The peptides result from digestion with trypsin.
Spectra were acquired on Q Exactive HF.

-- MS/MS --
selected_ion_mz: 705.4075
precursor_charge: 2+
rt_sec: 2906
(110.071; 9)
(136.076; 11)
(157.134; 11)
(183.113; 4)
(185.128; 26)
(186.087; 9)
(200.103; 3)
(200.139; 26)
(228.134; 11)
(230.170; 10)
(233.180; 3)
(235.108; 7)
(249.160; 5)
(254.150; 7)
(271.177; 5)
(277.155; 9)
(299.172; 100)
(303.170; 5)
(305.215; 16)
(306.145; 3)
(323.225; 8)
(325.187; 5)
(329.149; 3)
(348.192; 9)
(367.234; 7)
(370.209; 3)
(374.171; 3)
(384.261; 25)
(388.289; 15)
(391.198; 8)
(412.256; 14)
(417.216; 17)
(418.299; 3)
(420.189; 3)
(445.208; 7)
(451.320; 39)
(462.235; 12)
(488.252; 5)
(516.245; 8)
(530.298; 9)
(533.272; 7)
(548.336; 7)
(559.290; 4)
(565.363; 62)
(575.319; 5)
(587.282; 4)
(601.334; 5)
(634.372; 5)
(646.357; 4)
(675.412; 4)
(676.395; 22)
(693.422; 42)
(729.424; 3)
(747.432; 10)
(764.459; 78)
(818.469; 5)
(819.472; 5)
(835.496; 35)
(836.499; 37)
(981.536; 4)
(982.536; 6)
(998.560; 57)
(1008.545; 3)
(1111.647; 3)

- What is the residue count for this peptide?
  Length: 10 residues.

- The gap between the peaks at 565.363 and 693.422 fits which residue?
  That is a gap of 128.059, so it matches glutamine (Q) (residue mass 128.059).

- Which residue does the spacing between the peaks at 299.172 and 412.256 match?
  A difference of 113.084 is observed; it matches leucine or isoleucine (L/I), residue mass 113.084.

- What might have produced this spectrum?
  LANIYAAQNK(tmtpro) (0.99)

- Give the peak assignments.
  {"136.08": "immonium Y", "157.13": "a2", "185.13": "b2", "186.09": "internal AN", "200.10": "internal AQ", "200.14": "internal NI-28", "228.13": "internal NI", "235.11": "internal YA", "249.16": "internal IY-28", "271.18": "a3", "277.16": "internal IY", "299.17": "b3", "305.22": "tag ion", "306.15": "internal YAA", "348.19": "internal IYA", "384.26": "a4", "391.20": "internal NIY", "412.26": "b4", "451.32": "y1", "462.24": "internal ANIY", "548.34": "y2-17", "565.36": "y2", "575.32": "b5", "646.36": "b6", "675.41": "y3-18", "676.40": "y3-17", "693.42": "y3", "747.43": "y4-17", "764.46": "y4", "818.47": "y5-17", "819.47": "y5-17+i", "835.50": "y5", "836.50": "y5+i", "981.54": "y6-17", "998.56": "y6", "1111.65": "y7"}